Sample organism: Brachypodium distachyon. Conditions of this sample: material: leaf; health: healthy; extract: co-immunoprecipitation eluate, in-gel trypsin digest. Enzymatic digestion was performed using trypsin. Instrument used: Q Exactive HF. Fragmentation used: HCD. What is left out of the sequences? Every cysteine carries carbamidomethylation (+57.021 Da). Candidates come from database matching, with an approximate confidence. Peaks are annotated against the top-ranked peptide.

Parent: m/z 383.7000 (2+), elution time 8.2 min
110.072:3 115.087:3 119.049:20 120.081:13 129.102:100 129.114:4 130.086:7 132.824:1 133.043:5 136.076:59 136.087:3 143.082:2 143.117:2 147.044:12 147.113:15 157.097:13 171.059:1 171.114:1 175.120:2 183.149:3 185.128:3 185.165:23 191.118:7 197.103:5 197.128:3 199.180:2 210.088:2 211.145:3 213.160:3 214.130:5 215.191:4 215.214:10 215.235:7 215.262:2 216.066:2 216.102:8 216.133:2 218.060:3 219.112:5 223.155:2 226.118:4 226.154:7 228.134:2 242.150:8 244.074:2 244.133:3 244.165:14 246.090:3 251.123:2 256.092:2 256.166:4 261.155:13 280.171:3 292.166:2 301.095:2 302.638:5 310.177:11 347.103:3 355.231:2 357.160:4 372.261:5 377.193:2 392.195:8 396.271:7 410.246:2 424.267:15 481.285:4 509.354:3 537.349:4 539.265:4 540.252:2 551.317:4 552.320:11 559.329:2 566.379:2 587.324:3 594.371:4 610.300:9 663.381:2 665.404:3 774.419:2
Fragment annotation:
mz,ion
120.081,imm. F
129.102,a_2
130.086,y_1-NH3
147.113,y_1
157.097,b_2
228.134,b_3
261.155,y_2
392.195,y_3
539.265,y_4
610.300,y_5
Top hit: GVAFMNK
Confidence: 95%
Formula: C34H55N9O9S; Calculated monoisotopic mass: 765.3843 Da; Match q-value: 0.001; Taxon: Brachypodium distachyon